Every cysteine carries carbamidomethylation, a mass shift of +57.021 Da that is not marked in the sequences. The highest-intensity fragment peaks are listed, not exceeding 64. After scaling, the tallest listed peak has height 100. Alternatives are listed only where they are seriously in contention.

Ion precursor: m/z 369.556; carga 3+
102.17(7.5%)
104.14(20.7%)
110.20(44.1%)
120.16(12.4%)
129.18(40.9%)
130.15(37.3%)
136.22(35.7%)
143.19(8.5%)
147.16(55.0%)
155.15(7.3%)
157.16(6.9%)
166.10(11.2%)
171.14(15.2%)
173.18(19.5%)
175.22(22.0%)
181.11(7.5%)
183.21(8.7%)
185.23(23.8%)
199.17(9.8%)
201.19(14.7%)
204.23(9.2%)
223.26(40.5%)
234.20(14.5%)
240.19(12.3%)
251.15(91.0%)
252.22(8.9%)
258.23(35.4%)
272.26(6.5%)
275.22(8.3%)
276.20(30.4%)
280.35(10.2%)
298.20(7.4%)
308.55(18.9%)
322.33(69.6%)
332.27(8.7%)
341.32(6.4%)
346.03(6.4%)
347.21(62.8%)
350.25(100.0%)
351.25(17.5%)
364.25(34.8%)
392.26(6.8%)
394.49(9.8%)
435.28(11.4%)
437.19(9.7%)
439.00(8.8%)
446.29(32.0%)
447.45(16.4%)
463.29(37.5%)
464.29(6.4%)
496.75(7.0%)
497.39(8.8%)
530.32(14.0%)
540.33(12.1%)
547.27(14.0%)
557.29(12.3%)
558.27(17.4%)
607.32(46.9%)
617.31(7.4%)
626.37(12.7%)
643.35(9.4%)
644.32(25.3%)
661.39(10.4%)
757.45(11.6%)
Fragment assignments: H immonium = 110.20, y1-H2O+ = 129.18, y1+ = 147.16, a2+ = 185.23, y2+ = 276.20, a3+ or b6-H2O++ = 322.33, b3-H2O+ = 332.27, y3+ = 347.21, b3+ = 350.25, b3+ isotope = 351.25, y4+ = 446.29, b4+ = 463.29, b4+ isotope = 464.29, y5-NH3+ = 530.32, y5+ = 547.27, y6+ = 644.32, b6+ = 661.39, y7+ = 757.45
Top hit: VLHLPTVAEK, 0.99
Modifications: none
Bond coverage: 7 of 9
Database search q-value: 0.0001
Neutral mass: 1105.646 Da

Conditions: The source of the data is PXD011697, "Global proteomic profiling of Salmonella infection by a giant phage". The sample derives from Salmonella phage SPN3US. Cells pelleted, boiled in SDS buffer, separated on 12% SDS-PAGE, each lane cut into six slices, reduced (TCEP), alkylated (iodoacetamide), trypsin digested in gel; HPLC-ESI-MS/MS on Orbitrap Fusion Lumos. Conditions of this sample: material: cells; medium: M9CA medium with glucose. For digestion, trypsin was used. The measurements were made on Orbitrap Fusion Lumos. Fragment masses are of low resolution, good to about 0.5 m/z.